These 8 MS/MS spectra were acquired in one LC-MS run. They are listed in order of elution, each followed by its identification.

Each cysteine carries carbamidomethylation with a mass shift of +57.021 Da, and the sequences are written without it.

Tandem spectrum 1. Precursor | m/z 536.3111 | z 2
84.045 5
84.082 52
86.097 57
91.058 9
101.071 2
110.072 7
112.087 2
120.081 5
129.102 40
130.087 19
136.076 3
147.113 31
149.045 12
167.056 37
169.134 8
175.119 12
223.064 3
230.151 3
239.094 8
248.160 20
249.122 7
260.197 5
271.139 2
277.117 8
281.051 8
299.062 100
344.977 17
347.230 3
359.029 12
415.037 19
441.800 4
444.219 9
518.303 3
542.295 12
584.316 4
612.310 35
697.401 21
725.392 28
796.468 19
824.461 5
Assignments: 84.045 [immonium E-H2O], 84.082 [immonium K-NH3], 86.097 [immonium L/I], 112.087 [immonium R-NH3], 129.102 [y1-H2O+], 130.087 [y1-NH3+], 147.113 [y1+], 230.151 [y2-H2O+], 248.160 [y2+], 271.139 [b5++], 347.230 [y3+], 444.219 [b4+], 584.316 [a6+], 612.310 [b6+], 697.401 [a7+], 725.392 [b7+], 796.468 [a8+], 824.461 [b8+]
Rank 1: RSAEPAIVTK (prob. 99%)
Order not fixed by the main ion series: R1-E4

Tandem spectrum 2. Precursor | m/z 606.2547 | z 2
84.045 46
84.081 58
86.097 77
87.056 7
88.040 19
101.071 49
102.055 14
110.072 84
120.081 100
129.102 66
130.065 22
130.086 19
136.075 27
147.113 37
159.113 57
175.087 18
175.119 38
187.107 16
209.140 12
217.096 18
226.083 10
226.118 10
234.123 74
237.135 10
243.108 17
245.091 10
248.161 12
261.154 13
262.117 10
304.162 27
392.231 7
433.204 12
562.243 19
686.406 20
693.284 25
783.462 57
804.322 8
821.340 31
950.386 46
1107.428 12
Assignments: 84.045 [immonium E-H2O], 87.056 [a1+], 101.071 [immonium Q], 102.055 [immonium E], 120.081 [immonium F], 175.119 [y1+], 234.123 [a2+], 245.091 [b2-NH3+], 262.117 [b2+], 304.162 [y2+], 433.204 [y3+], 562.243 [y4+], 693.284 [y5+], 804.322 [y6-NH3+], 821.340 [y6+], 950.386 [y7+]
Rank 1: NFEQMEEER (prob. 99%)
Order not fixed by the main ion series: N1-F2

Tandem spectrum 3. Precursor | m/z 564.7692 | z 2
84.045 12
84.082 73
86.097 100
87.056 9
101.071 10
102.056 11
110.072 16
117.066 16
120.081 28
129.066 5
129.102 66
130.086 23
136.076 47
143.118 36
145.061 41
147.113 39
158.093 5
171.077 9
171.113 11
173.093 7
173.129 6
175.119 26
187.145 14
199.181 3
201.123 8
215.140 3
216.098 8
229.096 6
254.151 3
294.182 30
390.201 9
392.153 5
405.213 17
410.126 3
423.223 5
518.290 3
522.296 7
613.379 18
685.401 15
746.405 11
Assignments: 84.045 [immonium E-H2O], 84.082 [immonium K-NH3], 87.056 [immonium N], 102.056 [immonium E], 117.066 [a2+], 120.081 [immonium F], 129.102 [y1-H2O+], 130.086 [y1-NH3+], 136.076 [immonium Y], 145.061 [b2+], 147.113 [y1+], 216.098 [b3+], 294.182 [y2+], 405.213 [y3-H2O+], 423.223 [y3+], 522.296 [y4+]
Rank 1: SGANNYVEFK (prob. 99%)
Order not fixed by the main ion series: S1-G2, N4-Y6

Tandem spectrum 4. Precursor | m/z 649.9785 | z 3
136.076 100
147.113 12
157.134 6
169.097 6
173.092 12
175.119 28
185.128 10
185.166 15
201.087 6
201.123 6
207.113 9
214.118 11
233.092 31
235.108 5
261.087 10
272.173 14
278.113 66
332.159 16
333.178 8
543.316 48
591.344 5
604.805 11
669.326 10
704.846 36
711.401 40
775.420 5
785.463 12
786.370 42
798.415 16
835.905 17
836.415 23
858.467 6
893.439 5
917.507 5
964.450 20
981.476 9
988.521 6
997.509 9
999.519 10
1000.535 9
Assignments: 136.076 [immonium Y], 173.092 [int. AE-CO], 175.119 [y1+], 201.087 [int. AE], 201.123 [int. LS], 207.113 [int. YA-CO], 214.118 [int. NV], 235.108 [int. YA], 261.087 [b2-NH3+], 272.173 [y2+], 278.113 [b2+], 591.344 [y4+], 604.805 [y10++], 669.326 [y11++], 704.846 [y12++], 786.370 [y13++], 835.905 [y14++], 964.450 [y8-NH3+], 981.476 [y8+]
Rank 1: YNVYAENLSSSEYRPR (prob. 99%)
Order not fixed by the main ion series: Y1-N2, N7-L8, S9-E12, Y13-R14

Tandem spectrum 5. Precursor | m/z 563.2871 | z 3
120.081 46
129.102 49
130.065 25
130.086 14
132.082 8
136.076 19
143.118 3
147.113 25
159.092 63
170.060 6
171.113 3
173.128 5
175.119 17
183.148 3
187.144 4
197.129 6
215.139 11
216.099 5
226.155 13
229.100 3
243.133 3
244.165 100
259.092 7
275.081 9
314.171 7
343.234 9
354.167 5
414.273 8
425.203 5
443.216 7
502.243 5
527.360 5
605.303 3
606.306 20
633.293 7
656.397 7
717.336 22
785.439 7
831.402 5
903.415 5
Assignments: 129.102 [y1-H2O+], 130.086 [y1-NH3+], 143.118 [int. AV-CO], 147.113 [y1+], 159.092 [immonium W], 171.113 [int. AV], 197.129 [int. VP], 215.139 [int. EI-CO], 216.099 [int. SQ], 226.155 [y2-H2O+], 243.133 [int. EI], 244.165 [y2+], 259.092 [int. EE], 275.081 [int. NC], 314.171 [int. EIA], 343.234 [y3+], 414.273 [y4+], 443.216 [int. EEIA], 502.243 [b4+], 527.360 [y5+], 656.397 [y6+], 717.336 [b6+], 785.439 [y7+], 903.415 [b7+]
Rank 1: KVNCSQWEEIAVPK (prob. 99%)
Order not fixed by the main ion series: K1-C4, S5-Q6

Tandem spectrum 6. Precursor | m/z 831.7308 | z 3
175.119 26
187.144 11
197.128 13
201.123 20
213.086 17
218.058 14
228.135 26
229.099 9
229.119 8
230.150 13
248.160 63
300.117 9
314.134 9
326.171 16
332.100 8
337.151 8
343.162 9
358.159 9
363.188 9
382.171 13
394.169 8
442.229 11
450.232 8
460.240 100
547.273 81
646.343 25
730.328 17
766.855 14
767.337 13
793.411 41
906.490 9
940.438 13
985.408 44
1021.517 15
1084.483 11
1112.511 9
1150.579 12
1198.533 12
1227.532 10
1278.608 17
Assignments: 201.123 [int. LD-CO], 213.086 [int. PD], 218.058 [int. GC], 228.135 [b3+], 229.119 [int. LD], 230.150 [y2-H2O+], 248.160 [y2+], 300.117 [int. SPD], 314.134 [int. PDT], 332.100 [int. GCN], 343.162 [int. NLD], 358.159 [int. DIE], 363.188 [y3+], 442.229 [y4-H2O+], 460.240 [y4+], 547.273 [y5+], 646.343 [y6+], 730.328 [b7+], 793.411 [y7+], 906.490 [y8+], 1021.517 [y9+], 1150.579 [y10+], 1198.533 [b11-NH3+], 1278.608 [y11+]
Rank 1: VAGCNLDIEDKQEDIFVSPDTK (prob. 99%)
Order not fixed by the main ion series: V1-G3, C4-D7, I8-K11, T21-K22

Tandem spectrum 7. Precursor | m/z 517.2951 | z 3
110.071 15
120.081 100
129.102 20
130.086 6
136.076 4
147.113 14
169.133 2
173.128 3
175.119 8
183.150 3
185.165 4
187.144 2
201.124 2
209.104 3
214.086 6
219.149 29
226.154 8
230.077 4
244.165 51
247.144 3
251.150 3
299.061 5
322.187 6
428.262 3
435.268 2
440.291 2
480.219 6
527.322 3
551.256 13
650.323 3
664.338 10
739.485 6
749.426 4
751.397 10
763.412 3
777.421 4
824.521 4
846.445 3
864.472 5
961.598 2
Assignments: 110.071 [immonium H], 120.081 [immonium F], 129.102 [y1-H2O+], 130.086 [y1-NH3+], 147.113 [y1+], 173.128 [int. IS-CO], 201.124 [int. IS], 209.104 [int. HA], 219.149 [a2+], 226.154 [y2-H2O+], 230.077 [int. ND], 244.165 [y2+], 247.144 [b2+], 251.150 [int. LH], 322.187 [int. LHA], 435.268 [int. LHAL], 440.291 [y4+], 480.219 [int. NDLH], 527.322 [y5+], 824.521 [y8+]
Rank 1: FVNDLHALISPVPK (prob. 99%)
Organism: Arabidopsis thaliana; Order not fixed by the main ion series: F1-V2, N3-H6, A7-I9, P11-V12

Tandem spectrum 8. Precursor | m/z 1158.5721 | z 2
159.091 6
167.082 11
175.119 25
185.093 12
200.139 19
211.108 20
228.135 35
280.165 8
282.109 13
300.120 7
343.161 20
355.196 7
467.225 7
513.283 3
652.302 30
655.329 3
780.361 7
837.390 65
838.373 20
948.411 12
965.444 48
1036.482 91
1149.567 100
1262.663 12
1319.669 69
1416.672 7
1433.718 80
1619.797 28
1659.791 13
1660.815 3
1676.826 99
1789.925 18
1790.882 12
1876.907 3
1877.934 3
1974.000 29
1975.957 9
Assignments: 159.091 [immonium W], 167.082 [int. PS-H2O], 175.119 [y1+], 185.093 [int. PS], 200.139 [a2+], 211.108 [b2-NH3+], 228.135 [b2+], 282.109 [int. DPS-H2O], 300.120 [int. DPS], 343.161 [b3+], 355.196 [int. PSLG], 467.225 [y3+], 652.302 [y5+], 780.361 [y6+], 837.390 [y7+], 948.411 [y8-NH3+], 965.444 [y8+], 1036.482 [y9+], 1149.567 [y10+], 1262.663 [y11+], 1319.669 [y12+], 1416.672 [y13-NH3+], 1433.718 [y13+], 1619.797 [y14+], 1659.791 [y15-NH3+], 1676.826 [y15+], 1789.925 [y16+], 1876.907 [y17+], 1974.000 [y18+]
Rank 1: NLDPSLGWNGILAQGQGQYER (prob. 99%)
Organism: Arabidopsis thaliana; Order not fixed by the main ion series: N1-L2, G17-Q18, Y19-E20

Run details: The biological source of the sample is Arabidopsis thaliana. The study sought candidate interactors of post-Golgi Rab GTPases in Arabidopsis roots. GFP-tagged RAB-A5c, RAB-A2a and RAB-G3f were pulled down with anti-GFP beads from crosslinked microsomes, with untagged wild-type Col-0 plants as control, about three replicates per line. Interactor lists were ranked by comparing the proteomes. Experimental condition: strain: Col-0; material: roots; treatment: naphthyl acetic acid; dose: 5 µM; time: 3 days after treatment (17 days growth); medium: 0.3x Murashige and Skoog, 1% sucrose, liquid; extract: anti-GFP co-immunoprecipitation of crosslinked microsomes. The sample was digested using trypsin. Spectra from Q Exactive.